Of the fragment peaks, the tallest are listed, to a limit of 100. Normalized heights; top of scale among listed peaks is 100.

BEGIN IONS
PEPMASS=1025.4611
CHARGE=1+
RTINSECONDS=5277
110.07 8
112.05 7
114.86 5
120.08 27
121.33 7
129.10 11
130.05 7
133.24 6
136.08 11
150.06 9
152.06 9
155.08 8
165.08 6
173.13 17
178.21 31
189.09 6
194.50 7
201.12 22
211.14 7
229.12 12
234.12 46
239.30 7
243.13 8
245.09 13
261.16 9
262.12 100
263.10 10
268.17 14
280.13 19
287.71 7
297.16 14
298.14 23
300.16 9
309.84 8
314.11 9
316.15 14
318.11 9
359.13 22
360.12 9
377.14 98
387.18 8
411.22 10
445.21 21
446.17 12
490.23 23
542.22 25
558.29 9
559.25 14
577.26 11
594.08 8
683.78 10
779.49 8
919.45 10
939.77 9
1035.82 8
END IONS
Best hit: NFDLSIEGM (very strong, 98%)
Monoisotopic mass: 1024.4535 Da; Precursor error: +0.3 ppm; Bonds covered: 5 of 8; From protein: Bactericidal permeability-increasing protein (BPI, P17213); Residues: 134-142; Protein's organism: Homo sapiens; Order taken from the database: N1-F2, I6-G8
Fragment ions: b2 at 262.12, b3 at 377.14, a2 at 234.12, imm. F at 120.08, b4 at 490.23, int(DLS-H2O) at 298.14, b5-H2O at 559.25, int(DLS) at 316.15, b5 at 577.26, y3-H2O at 318.11, y1 at 150.06, int(IEG) at 300.16, int(SIEG) at 387.18

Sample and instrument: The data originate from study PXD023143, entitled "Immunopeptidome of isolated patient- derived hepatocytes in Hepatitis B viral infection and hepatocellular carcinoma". The sample originates from Homo sapiens. Prep note: protease digestion skipped. MS2 spectra: HCD, acquired on Orbitrap Fusion Lumos.